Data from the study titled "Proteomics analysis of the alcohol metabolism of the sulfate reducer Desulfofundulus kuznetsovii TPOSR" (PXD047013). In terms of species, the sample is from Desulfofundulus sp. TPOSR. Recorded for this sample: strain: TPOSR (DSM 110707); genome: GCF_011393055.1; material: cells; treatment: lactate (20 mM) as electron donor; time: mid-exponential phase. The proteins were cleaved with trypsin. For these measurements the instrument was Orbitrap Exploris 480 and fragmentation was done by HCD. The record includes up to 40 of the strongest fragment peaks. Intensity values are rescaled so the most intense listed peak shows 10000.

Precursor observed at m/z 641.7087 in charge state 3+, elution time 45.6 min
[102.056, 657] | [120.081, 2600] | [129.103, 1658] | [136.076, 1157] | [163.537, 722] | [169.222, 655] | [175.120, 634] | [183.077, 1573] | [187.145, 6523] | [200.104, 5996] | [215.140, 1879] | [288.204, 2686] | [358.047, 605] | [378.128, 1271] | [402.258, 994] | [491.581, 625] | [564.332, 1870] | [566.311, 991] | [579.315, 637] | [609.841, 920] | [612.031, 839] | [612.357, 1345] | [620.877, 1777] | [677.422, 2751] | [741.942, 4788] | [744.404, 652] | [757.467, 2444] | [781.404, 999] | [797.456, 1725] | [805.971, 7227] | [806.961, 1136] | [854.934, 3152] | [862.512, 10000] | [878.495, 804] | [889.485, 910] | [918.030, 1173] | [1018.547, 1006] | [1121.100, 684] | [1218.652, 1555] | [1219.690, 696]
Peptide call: AQIQELIVLGELVDRAR (prob. 99%)
Monoisotopic mass: 1922.0949 Da | Mass error: +4.9 ppm | Bonds covered: 8 of 16 | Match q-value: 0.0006 | Source protein: Phosphomethylpyrimidine synthase (thiC, A0A1M6JLY2) | Neutral mass: 1922.104 Da | Order not fixed by the main ion series: A1-Q2, V8-D14, R15-A16
Peaks accounted for:
102.06	imm E
175.12	y(1)
183.08	b(2)-NH3
200.10	b(2)
402.26	y(3)
564.33	y(10)²⁺
612.36	y(11)-NH3²⁺
620.88	y(11)²⁺
677.42	y(12)²⁺
741.94	y(13)²⁺
797.46	y(14)-NH3²⁺
805.97	y(14)²⁺
862.51	y(15)²⁺
878.50	b(8)-NH3
918.03	y(16)-NH3²⁺